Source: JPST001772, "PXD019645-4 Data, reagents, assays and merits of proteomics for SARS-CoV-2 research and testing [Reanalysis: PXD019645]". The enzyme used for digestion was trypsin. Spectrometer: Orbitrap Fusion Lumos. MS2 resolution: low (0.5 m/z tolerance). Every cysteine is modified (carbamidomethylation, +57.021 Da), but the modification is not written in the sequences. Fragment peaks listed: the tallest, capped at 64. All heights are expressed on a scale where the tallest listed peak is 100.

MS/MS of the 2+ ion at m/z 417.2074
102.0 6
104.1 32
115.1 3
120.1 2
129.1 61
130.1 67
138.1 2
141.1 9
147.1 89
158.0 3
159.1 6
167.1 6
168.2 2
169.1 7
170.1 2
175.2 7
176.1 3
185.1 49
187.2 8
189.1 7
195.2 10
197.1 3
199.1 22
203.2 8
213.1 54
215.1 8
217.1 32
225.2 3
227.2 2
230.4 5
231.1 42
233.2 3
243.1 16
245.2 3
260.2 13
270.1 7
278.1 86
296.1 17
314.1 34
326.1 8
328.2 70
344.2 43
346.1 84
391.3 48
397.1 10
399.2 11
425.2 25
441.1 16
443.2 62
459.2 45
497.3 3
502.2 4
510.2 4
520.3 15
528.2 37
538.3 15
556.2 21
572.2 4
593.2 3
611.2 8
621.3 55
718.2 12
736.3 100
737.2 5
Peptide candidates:
1. [-17.0265]-QTTEMLK, 99%
Mods: cyclisation to pyroglutamate on the N-terminus; Elemental formula: C35H60N8O13S; Theoretical neutral mass: 832.4001 Da; Mass error: +0.2 ppm; Cleavages seen: 5 of 6
Fragment assignments: 104.1 (Imm-M), 129.1 (y1-H2O), 147.1 (y1), 185.1 (a2), 195.2 (b2-H2O), 213.1 (b2), 243.1 (y2-NH3), 260.2 (y2), 296.1 (b3-H2O), 314.1 (b3), 391.3 (y3), 425.2 (b4-H2O), 443.2 (b4), 502.2 (y4-H2O), 520.3 (y4), 556.2 (b5-H2O), 621.3 (y5)